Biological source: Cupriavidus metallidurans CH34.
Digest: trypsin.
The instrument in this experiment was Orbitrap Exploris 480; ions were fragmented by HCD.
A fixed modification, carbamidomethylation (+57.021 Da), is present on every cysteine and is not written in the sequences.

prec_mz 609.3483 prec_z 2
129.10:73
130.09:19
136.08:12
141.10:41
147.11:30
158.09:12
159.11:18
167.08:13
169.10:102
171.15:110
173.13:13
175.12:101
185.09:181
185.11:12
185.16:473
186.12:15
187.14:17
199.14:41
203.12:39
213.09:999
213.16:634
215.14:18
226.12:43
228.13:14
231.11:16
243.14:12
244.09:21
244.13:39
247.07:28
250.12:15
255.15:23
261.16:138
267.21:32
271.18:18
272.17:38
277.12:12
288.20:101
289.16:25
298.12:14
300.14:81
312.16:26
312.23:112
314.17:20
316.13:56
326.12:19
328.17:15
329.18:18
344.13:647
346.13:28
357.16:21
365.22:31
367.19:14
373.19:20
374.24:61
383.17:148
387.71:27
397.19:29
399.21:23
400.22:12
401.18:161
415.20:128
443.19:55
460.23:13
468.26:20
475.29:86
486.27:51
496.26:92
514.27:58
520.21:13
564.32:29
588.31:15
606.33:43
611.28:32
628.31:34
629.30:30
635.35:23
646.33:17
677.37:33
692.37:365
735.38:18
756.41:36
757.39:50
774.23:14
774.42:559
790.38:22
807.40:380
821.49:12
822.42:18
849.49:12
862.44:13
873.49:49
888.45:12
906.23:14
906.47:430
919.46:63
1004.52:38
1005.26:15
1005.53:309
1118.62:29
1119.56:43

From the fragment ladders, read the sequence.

The precursor has m/z 609.3483 and charge 2+, which gives a neutral mass of 1216.682 Da.

y fragments, read from the C-terminus, starting with one water and one proton (19.018):
y1 175.12: +156.10 = R
y2 288.20: +113.08 = L/I
y4 564.32: +276.12 = possibly E + F
y5 635.35: +71.03 = A
y6 692.37: +57.02 = G
y7 807.40: +115.03 = perhaps D
y8 906.47: +99.07 = V
y9 1005.53: +99.06 = V
y10 1118.62: +113.09 = L/I
Difference between MH+ and the last y ion: 99.07 = V

The b series goes from the N-terminus, and its starting value is a proton (1.007):
b2 213.16: +212.15 = possibly L/I + V
b3 312.23: +99.07 = V

Sequence with mass gaps: VLVV[115.03]GA[276.12]LR. L stands for leucine or isoleucine, which have the same mass.

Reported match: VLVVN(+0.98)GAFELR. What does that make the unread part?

- N(+0.98): calculated 115.027, observed 115.03
- FE: calculated 276.111, observed 276.12
Whole peptide: calculated 1216.682 Da, measured 1216.682.

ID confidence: 99%
Fragment assignments:
mz,ion
158.09,y1-NH3
175.12,y1
185.16,a2
213.16,b2
244.09,int. N(+0.98)GA
271.18,y2-NH3
288.20,y2
312.23,b3
400.22,y3-NH3
564.32,y4
635.35,y5
692.37,y6
790.38,y7-NH3
807.40,y7
888.45,y8-H2O
906.47,y8
1005.53,y9
1118.62,y10